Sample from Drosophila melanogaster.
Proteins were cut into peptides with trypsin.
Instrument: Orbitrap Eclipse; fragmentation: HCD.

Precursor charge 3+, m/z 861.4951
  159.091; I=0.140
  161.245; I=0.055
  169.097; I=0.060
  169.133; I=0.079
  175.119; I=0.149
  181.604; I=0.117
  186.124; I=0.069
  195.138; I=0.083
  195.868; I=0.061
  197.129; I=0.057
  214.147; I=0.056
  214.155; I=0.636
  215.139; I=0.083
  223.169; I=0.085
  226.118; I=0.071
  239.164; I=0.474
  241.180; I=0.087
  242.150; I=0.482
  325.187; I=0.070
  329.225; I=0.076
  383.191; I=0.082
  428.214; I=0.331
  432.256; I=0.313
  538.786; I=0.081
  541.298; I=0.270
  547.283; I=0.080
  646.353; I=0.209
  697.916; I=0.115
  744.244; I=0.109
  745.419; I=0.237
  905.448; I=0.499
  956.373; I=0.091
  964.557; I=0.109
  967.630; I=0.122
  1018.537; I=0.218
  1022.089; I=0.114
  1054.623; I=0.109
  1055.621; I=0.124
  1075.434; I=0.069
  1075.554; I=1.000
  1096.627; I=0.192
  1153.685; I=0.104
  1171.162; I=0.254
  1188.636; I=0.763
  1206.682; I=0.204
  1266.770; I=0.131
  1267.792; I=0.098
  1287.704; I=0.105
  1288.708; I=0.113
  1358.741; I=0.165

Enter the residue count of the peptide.
24 residues.

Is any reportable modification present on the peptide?
Reportable modification: yes; carbamidomethylation on the N-terminus and carbamidomethylation on C17.

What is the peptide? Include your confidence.
#1 (+57.02)-LAGEIVNKTLKAVIGLC(+57.02)VVDASVR (85%)

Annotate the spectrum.
1075.554: y10+, 1188.636: y11+, 214.155: a2+, 905.448: y8+, 242.150: b2+, 428.214: b4+, 432.256: y4+, 541.298: b5+, 1171.162: y22++, 745.419: y7+, 1018.537: y9+, 646.353: y6+, 1206.682: y23++, 1096.627: b10+, 1358.741: y13+, 175.119: y1+, 697.916: b13++, 1288.708: y12+ isotope, 1287.704: y12+, 215.139: TL internal, 547.283: y5+, 197.129: TL-H2O internal

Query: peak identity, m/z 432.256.
m/z 432.256 represents y4+, namely the last 4 residues (ASVR), charge 1+.

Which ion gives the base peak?
The annotation at m/z 1075.554 is y10+, which stands for the last 10 residues (GLCVVDASVR), charge 1+.

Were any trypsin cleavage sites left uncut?
Uncut after K8 and K11; total 2.

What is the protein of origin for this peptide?
LD30448p (CG10576, Q5U0Z2), residues 23 to 46; it is shared, with other genes numbering 1.